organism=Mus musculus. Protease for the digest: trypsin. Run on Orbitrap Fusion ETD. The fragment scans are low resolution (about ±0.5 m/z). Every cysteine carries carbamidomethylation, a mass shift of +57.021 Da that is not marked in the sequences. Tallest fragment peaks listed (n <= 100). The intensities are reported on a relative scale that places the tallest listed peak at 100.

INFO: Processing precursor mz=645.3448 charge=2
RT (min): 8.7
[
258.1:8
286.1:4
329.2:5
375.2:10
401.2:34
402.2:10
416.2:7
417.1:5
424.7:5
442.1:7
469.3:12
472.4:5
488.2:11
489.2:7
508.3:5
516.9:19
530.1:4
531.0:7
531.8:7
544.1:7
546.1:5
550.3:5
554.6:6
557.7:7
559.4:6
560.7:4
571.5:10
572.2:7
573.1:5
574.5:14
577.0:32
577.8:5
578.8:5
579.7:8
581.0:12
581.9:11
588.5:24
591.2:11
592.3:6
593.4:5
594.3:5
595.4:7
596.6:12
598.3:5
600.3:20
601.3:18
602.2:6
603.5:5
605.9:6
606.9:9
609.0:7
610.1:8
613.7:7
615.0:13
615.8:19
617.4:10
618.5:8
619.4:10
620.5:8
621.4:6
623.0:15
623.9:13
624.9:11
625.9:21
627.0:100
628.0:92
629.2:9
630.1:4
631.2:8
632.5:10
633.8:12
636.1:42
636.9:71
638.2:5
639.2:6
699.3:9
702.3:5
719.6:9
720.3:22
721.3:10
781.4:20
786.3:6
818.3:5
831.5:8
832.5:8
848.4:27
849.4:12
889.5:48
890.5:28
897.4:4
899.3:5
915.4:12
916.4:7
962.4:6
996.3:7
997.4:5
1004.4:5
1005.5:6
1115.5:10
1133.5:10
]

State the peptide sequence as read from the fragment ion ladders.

The neutral mass is 1288.675 Da for the 2+ precursor at m/z 645.3448.

The y-ion series, read from the C-terminus, with a start of 19.018 (water plus a proton):
y(n) 375.2: +356.2 = residues left unassigned
y(n) 632.5: +257.3 = perhaps A + W, or C(+57.02) + P, or E + K/Q, or R + T (order unknown)
y(n) 719.6: +87.1 = S
y(n) 818.3: +98.7 = V
y(n) 889.5: +71.2 = A
y(n) 1004.4: +114.9 = D
y(n) 1133.5: +129.1 = E
Gap between the last y ion and the whole peptide (MH+): 156.2 = R

b ladder as read from the N-terminus, with a proton (1.007) as the base:
b2 286.1: +285.1 = perhaps E + R, or V + W (order unknown)
b3 401.2: +115.1 = D
b(n) 786.3: +385.1 = residues left unassigned
b(n) 915.4: +129.1 = E
b(n) 1115.5: +200.1 = perhaps A + E, or L/I + S, or T + V (order unknown)
Step from the last b ion to MH+ less water: 156.2 = R

Across the two ladders, b 786.3 to the complement of y 632.5: 128.1 = K/Q

That gives REDAVS(K/Q)E[200.1 Da]R; these steps do not settle the rest.

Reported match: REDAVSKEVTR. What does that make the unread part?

VT weighs 200.116, for the gap of 200.1.
Total: 1288.674 Da calculated, 1288.675 Da from the precursor.

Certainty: 0.98
Fragment assignments: y3 at 375.2, y5 at 632.5, y6 at 719.6, y7 at 818.3, y8 at 889.5, y9 at 1004.4, y10 at 1133.5, b2 at 286.1, b3 at 401.2, b7 at 786.3, b8 at 915.4, b10 at 1115.5, y6-NH3 at 702.3, b8-H2O at 897.4, precursor-H2O(2+) at 636.1, b3 iso1 at 402.2, y8 iso1 at 890.5, b8 iso1 at 916.4